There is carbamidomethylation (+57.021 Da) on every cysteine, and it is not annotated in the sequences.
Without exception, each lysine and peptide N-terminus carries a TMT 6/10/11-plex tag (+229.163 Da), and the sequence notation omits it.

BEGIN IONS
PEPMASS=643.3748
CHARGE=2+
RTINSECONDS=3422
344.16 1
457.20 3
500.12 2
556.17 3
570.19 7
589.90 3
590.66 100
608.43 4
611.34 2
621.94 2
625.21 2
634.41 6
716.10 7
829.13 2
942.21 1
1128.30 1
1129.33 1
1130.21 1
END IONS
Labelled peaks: y8 at 716.10; b2 +NL at 457.20; b3 +I at 570.19; p-H2O++ at 634.41
Putative peptide: NLIPAAAGSSR
Conf.: probable
Close rivals: none found
Formula: C52[13C]4H97N16[15N]O17; Calculated monoisotopic mass: 1284.7353 Da; Precursor error: -0.2 ppm; Bond coverage: 2 of 10; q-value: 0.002; From protein: Plexin-A3 (Plxna3, P70208); Protein positions: 1151-1161; Order not shown by the fragments: N1-L2, P4-R11

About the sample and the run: The sample derives from Mus musculus. For digestion, trypsin was used. The fragments were produced by CID. MS2 resolution: low (0.5 m/z tolerance).